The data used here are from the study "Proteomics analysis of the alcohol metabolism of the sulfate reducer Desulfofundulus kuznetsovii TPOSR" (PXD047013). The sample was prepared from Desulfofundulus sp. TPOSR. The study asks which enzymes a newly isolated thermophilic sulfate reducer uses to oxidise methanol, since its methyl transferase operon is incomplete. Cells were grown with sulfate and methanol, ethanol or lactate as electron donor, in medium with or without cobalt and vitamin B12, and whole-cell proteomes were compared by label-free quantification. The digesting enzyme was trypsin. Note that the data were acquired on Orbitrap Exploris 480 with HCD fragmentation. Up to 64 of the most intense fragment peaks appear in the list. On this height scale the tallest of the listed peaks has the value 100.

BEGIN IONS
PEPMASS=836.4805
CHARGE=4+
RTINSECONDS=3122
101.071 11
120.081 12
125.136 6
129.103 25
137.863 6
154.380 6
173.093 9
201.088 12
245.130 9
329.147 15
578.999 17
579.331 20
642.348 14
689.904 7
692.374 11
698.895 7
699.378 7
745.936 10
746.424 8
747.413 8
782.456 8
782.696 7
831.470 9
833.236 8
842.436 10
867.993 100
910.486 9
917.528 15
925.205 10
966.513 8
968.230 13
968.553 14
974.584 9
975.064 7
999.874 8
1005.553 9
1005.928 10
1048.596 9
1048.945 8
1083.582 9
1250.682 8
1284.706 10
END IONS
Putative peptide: AEQLETGLKVVDLLVPFLKGGKIAMFGGAGVGK (prob. 90%)
Monoisotopic mass: 3341.8785 Da
Precursor error: +4.3 ppm
Intensity explained: 60%
Bonds covered: 9 of 32
Order not shown by the fragments: A1-E2, L4-L8, K9-D12, P16-F17, L18-M25, F26-K33
Peak annotations: 692.374 [y8], 745.936 [y16++], 867.993 [y18++], 578.999 [y18+++], 917.528 [y19++], 201.088 [b2], 329.147 [b3], 842.436 [b8], 642.348 [b12++], 698.895 [b13++], 129.103 [y1-H2O], 746.424 [b14-H2O++], 975.064 [b18-NH3++], 173.093 [a2], 245.130 [int(PF)], 101.071 [Imm-Q], 120.081 [Imm-F], 579.331 [y18+++ M+1]